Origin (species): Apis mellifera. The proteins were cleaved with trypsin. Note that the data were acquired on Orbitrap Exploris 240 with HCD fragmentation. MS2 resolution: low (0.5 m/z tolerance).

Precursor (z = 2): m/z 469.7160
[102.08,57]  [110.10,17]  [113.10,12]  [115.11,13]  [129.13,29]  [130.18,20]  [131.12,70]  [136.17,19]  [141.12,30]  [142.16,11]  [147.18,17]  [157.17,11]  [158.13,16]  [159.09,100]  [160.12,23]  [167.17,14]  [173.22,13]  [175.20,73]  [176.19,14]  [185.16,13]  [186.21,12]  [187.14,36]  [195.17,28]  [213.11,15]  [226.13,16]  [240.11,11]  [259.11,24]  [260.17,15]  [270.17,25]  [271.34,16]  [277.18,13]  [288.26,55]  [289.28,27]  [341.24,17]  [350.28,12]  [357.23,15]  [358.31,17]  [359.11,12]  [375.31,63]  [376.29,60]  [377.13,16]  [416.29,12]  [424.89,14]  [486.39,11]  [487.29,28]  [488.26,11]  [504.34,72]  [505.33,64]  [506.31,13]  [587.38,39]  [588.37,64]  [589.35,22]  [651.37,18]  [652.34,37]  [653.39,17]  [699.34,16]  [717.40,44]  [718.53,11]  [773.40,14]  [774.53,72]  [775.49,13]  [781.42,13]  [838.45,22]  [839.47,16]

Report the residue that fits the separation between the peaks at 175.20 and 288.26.
The peaks are 113.06 apart, matching leucine or isoleucine (L/I) with residue mass 113.08.

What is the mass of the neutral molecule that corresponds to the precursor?
From (m/z − 1.00728) × 2 we get 937.417 Da.

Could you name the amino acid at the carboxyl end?
R, arginine.

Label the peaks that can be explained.
175.20 [y1]; 288.26 [y2]; 375.31 [y3]; 504.34 [y4]; 651.37 [y5]; 159.09 [b2]; 157.17 [y1-H2O]; 158.13 [y1-NH3]; 358.31 [y3-NH3]; 487.29 [y4-NH3]; 141.12 [b2-H2O]; 270.17 [b3-H2O]; 131.12 [a2]; 488.26 [y4-NH3 13C]

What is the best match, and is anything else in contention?
TGEM(+15.99)ESIR
Confidence: confident, 99%

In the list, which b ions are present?
b2.

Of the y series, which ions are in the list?
y1, y2, y3, y4 and y5.

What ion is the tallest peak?
The ion b2 gives the peak at m/z 159.09; it corresponds to the first 2 residues (TG), charge 1+.